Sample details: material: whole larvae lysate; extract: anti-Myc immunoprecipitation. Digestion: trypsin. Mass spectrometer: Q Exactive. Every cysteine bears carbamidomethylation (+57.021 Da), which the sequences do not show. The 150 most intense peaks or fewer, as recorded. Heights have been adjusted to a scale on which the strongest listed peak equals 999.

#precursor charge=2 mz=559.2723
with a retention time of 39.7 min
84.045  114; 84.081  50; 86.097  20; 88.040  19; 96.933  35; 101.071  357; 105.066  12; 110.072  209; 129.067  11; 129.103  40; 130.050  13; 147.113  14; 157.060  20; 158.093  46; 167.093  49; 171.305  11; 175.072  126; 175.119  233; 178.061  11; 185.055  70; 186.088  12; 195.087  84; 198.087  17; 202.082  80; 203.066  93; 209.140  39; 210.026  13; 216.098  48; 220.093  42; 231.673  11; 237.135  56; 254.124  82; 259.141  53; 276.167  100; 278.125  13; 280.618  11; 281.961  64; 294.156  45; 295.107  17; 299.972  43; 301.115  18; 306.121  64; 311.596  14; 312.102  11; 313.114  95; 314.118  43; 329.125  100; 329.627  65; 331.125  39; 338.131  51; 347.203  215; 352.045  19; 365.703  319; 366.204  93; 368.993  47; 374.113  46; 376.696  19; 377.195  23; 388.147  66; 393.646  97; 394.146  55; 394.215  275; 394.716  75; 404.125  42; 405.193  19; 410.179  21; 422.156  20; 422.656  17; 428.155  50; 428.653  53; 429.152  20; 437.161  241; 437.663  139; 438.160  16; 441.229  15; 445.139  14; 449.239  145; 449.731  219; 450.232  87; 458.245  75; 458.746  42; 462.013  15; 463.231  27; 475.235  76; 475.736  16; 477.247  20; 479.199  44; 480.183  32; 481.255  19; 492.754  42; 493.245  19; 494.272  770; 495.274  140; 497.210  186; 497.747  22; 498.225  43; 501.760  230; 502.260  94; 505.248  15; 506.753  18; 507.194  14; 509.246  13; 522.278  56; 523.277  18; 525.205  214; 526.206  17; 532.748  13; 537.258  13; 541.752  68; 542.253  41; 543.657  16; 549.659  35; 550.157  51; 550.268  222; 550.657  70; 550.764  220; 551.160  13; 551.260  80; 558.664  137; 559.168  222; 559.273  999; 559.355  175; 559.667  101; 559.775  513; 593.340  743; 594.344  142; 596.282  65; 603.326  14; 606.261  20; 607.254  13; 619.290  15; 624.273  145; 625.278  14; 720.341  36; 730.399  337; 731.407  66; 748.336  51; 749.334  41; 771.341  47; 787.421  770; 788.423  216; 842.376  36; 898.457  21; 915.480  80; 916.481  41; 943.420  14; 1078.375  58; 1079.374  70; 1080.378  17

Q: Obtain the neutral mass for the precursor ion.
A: That works out to 1116.530 Da: (m/z − 1.00728) × 2.

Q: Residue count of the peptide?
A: The peptide is 10 residues long.

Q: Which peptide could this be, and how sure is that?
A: DSQGHVFATR (prob. 0.99)

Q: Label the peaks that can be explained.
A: 84.045 -> Imm-Q-NH3; 88.040 -> a1; 101.071 -> Imm-Q; 110.072 -> Imm-H; 158.093 -> y1-NH3; 167.093 -> int. GH-CO; 175.072 -> a2; 175.119 -> y1; 185.055 -> b2-H2O; 186.088 -> int. QG; 195.087 -> int. GH; 198.087 -> int. SQ-H2O; 203.066 -> b2; 209.140 -> int. HV-CO; 216.098 -> int. SQ; 237.135 -> int. HV; 259.141 -> y2-NH3; 276.167 -> y2; 294.156 -> int. GHV; 313.114 -> b3-H2O; 314.118 -> b3-H2O iso1; 331.125 -> b3; 347.203 -> y3; 365.703 -> y6++; 366.204 -> y6++ iso1; 388.147 -> b4; 394.215 -> y7++; 394.716 -> y7++ iso1; 410.179 -> int. SQGH; 449.239 -> y8-H2O++; 449.731 -> y8-NH3++; 450.232 -> y8-NH3++ iso1; 458.245 -> y8++; 458.746 -> y8++ iso1; 477.247 -> y4-NH3; 492.754 -> y9-H2O++; 493.245 -> y9-NH3++; 494.272 -> y4; 495.274 -> y4 iso1; 497.210 -> a5; 501.760 -> y9++; 502.260 -> y9++ iso1; 507.194 -> b5-H2O; 525.205 -> b5; 526.206 -> b5 iso1; 550.268 -> precursor-H2O++; 550.764 -> precursor-H2O++ iso1; 559.273 -> precursor++; 559.775 -> precursor++ iso1; 593.340 -> y5; 594.344 -> y5 iso1; 596.282 -> a6; 606.261 -> b6-H2O; 624.273 -> b6; 625.278 -> b6 iso1; 730.399 -> y6; 731.407 -> y6 iso1; 771.341 -> b7; 787.421 -> y7; 788.423 -> y7 iso1; 842.376 -> b8; 898.457 -> y8-NH3; 915.480 -> y8; 916.481 -> y8 iso1; 943.420 -> b9

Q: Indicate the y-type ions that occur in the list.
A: y1, y2, y3, y4, y5, y6, y7, y8 and y9.

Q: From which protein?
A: Small ribosomal subunit protein eS4 (RpS4, P41042), residues 212 to 221.

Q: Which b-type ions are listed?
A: b2, b3, b4, b5, b6, b7, b8 and b9.